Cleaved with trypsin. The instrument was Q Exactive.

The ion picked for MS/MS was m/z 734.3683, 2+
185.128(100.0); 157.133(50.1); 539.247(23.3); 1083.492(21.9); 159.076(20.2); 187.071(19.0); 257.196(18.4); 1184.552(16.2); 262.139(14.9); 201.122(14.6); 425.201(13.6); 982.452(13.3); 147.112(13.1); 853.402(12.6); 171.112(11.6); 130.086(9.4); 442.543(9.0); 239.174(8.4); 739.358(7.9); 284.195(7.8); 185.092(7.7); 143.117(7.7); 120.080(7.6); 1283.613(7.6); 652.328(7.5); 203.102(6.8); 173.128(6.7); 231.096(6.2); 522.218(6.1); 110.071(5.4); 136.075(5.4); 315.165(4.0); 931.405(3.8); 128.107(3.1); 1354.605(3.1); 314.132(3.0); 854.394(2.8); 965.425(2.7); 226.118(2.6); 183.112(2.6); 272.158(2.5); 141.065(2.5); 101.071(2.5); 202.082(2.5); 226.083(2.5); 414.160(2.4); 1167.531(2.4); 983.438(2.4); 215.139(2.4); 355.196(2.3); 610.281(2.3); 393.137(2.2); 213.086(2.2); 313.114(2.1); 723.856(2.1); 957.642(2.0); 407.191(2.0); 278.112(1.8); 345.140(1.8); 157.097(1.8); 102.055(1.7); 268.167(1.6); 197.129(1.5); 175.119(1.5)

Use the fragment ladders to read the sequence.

The uncharged mass of the precursor at m/z 734.3683 (2+) is 1466.722 Da.

y series, reading in from the C-terminus, initial value water plus a proton (19.018):
y1 147.112: +128.094 = K
y2 262.139: +115.027 = D
y3 425.201: +163.062 = Y
y4 539.247: +114.046 = N
y5 652.328: +113.081 = L/I
y6 739.358: +87.030 = S
y7 853.402: +114.044 = N
y8 982.452: +129.050 = E
y9 1083.492: +101.040 = T
y10 1184.552: +101.060 = T
y11 1283.613: +99.061 = V
What remains between the final y ion and the whole peptide (MH+)? 184.12 = a gap (could be A + L/I, in either order)

b series, N-terminal residue first, counted from a proton (1.007):
b2 185.128: +184.121 = a gap (could be A + L/I, in either order)
b3 284.195: +99.067 = V

Reading, N- to C-terminus: [184.121 Da]VTTENSLNYDK (unresolved stretches are given as masses). Read L as L or I.

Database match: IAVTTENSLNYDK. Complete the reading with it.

IA accounts for the 184.121 gap (calc. 184.121).
The whole peptide comes to 1466.725 Da, against 1466.722 measured.

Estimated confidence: 99%
Marked peaks:
m/z 147.112: y1
m/z 262.139: y2
m/z 425.201: y3
m/z 539.247: y4
m/z 652.328: y5
m/z 739.358: y6
m/z 853.402: y7
m/z 982.452: y8
m/z 1083.492: y9
m/z 1184.552: y10
m/z 1283.613: y11
m/z 185.128: b2
m/z 284.195: b3
m/z 130.086: y1-NH3
m/z 407.191: y3-H2O
m/z 522.218: y4-NH3
m/z 965.425: y8-NH3
m/z 157.133: a2
m/z 143.117: int. AV-CO
m/z 171.112: int. AV
m/z 173.128: int. VT-CO
m/z 183.112: int. VT-H2O
m/z 185.092: int. TT-H2O
m/z 201.122: int. VT
m/z 202.082: int. NS
m/z 203.102: int. TT
m/z 213.086: int. TE-H2O
m/z 231.096: int. TE
m/z 272.158: int. AVT
m/z 278.112: int. NY
m/z 315.165: int. NSL
m/z 345.140: int. TEN
m/z 393.137: int. NYD
m/z 102.055: Imm-E
m/z 136.075: Imm-Y